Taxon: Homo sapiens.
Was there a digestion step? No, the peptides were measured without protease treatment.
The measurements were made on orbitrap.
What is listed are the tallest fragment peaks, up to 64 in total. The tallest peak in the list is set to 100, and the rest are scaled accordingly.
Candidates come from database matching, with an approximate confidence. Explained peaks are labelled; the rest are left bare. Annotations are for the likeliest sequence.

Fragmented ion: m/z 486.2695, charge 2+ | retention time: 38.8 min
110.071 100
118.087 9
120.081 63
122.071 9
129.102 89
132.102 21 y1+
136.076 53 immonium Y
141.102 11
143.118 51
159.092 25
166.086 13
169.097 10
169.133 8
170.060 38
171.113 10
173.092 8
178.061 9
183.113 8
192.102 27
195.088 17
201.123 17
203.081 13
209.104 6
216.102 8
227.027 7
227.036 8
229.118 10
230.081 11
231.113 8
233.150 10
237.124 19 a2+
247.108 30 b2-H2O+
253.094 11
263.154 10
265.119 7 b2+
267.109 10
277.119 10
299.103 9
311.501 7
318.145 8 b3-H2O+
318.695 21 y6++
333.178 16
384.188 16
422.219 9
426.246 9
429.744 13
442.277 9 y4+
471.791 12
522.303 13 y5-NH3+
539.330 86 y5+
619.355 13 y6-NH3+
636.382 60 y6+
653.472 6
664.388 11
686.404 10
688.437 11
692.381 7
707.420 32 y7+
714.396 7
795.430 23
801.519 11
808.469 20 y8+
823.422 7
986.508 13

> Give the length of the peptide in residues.
9 amino acid residues.

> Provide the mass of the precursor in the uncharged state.
It comes to 970.524 Da, via (m/z − 1.00728) × 2.

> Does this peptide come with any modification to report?
No modification to report.

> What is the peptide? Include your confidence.
YTAPPGPRL, probability 99%

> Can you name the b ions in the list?
b2.

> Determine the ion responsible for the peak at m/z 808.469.
The ion y8+ gives the peak at m/z 808.469; it corresponds to the last 8 residues (TAPPGPRL), charge 1+.